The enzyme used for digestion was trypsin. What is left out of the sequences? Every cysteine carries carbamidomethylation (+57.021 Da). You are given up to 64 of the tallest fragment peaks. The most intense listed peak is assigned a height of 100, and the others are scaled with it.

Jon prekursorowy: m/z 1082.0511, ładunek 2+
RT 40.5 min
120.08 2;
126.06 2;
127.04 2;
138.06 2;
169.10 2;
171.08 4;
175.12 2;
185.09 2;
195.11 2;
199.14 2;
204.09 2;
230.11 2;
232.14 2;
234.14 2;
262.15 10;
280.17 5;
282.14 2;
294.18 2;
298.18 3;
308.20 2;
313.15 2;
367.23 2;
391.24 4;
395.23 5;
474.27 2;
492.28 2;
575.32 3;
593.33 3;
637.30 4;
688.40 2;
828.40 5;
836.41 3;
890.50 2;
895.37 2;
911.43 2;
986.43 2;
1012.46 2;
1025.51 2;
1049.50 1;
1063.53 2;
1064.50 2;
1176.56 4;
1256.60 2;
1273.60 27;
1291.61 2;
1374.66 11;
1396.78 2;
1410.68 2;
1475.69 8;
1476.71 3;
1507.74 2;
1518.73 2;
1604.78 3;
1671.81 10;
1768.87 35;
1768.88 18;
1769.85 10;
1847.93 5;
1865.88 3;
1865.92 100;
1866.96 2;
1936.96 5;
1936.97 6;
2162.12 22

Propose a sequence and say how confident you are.
LP(+15.99)APPPVTTPPLAGGSSTEDSR
Estimated confidence: 90%

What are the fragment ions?
int. AP = 169.10; y1 = 175.12; int. P(+15.99)A = 185.09; int. PP = 195.11; a2 = 199.14; y2 = 262.15; b3-H2O = 280.17; int. P(+15.99)AP = 282.14; int. PPV = 294.18; b3 = 298.18; a4 = 367.23; int. PPPV = 391.24; b4 = 395.23; b5-H2O = 474.27; b5 = 492.28; int. P(+15.99)APPPV = 575.32; int. PPPVTT = 593.33; y13(2+) = 637.30; b7 = 688.40; y17(2+) = 836.41; b9 = 890.50; y9 = 895.37; y21(2+) = 1025.51; y12 = 1176.56; y13 = 1273.60; y14 = 1374.66; y15 = 1475.69; y17 = 1671.81; y18 = 1768.87; b19-H2O = 1768.88; y19-H2O = 1847.93; y19 = 1865.92; y20 = 1936.96

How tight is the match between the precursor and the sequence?
The computed m/z is 1082.0500; the error is therefore +1.0 ppm.

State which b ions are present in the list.
b3, b4, b5, b7 and b9.

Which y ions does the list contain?
y1, y2, y9, y12, y13, y14, y15, y17, y18, y19, y20 and y21.